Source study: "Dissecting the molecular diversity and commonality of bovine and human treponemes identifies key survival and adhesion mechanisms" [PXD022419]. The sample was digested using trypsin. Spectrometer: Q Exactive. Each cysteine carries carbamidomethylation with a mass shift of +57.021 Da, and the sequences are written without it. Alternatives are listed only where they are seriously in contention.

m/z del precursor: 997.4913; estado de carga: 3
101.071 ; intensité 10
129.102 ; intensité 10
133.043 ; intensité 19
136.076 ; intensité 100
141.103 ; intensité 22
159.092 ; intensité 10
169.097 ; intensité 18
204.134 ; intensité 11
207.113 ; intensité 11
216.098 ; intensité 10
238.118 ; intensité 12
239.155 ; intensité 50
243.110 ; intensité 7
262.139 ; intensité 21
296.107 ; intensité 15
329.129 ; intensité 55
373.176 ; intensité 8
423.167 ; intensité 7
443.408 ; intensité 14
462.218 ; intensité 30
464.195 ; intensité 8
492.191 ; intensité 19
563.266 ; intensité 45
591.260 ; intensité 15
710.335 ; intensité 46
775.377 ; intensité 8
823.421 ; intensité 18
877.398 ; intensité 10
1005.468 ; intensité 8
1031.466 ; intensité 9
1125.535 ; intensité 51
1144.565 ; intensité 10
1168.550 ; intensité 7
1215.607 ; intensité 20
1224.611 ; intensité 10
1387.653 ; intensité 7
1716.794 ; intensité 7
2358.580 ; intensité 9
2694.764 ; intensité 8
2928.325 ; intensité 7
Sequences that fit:
  AYTNQADLATLLPACYVSSQLFTAEDK, very likely
Modified residues: only the fixed ones | Monoisotopic mass: 2989.4379 Da | Precursor mass error: +4.7 ppm | Bond coverage: 9 of 26 | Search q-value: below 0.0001 | Protein match: ABC transporter, solute-binding protein (FUT82_11165, A0A0B7GQD9) | Neutral mass: 2989.452 Da | Order taken from the database: A1-L8, A9-C15, S18-Q20, A24-E25, D26-K27
Peak assignments:
101.071 ; intensité 10 [imm. Q]
129.102 ; intensité 10 [y1-H2O]
133.043 ; intensité 19 [imm. C(cam)]
136.076 ; intensité 100 [imm. Y]
141.103 ; intensité 22 [int. PA-CO]
159.092 ; intensité 10 [n/a]
169.097 ; intensité 18 [int. PA]
204.134 ; intensité 11 [n/a]
207.113 ; intensité 11 [a2]
216.098 ; intensité 10 [int. TN]
238.118 ; intensité 12 [n/a]
239.155 ; intensité 50 [n/a]
243.110 ; intensité 7 [int. NQ]
262.139 ; intensité 21 [y2]
296.107 ; intensité 15 [n/a]
329.129 ; intensité 55 [int. PAC]
373.176 ; intensité 8 [y3-H2O]
423.167 ; intensité 7 [int. CYV]
443.408 ; intensité 14 [n/a]
462.218 ; intensité 30 [y4]
464.195 ; intensité 8 [n/a]
492.191 ; intensité 19 [int. PACY]
563.266 ; intensité 45 [y5]
591.260 ; intensité 15 [int. PACYV]
710.335 ; intensité 46 [y6]
775.377 ; intensité 8 [n/a]
823.421 ; intensité 18 [y7]
877.398 ; intensité 10 [b8]
1005.468 ; intensité 8 [n/a]
1031.466 ; intensité 9 [b10-H2O]
1125.535 ; intensité 51 [y10]
1144.565 ; intensité 10 [b11-H2O]
1168.550 ; intensité 7 [n/a]
1215.607 ; intensité 20 [n/a]
1224.611 ; intensité 10 [y11]
1387.653 ; intensité 7 [y12]
1716.794 ; intensité 7 [n/a]
2358.580 ; intensité 9 [n/a]
2694.764 ; intensité 8 [n/a]
2928.325 ; intensité 7 [n/a]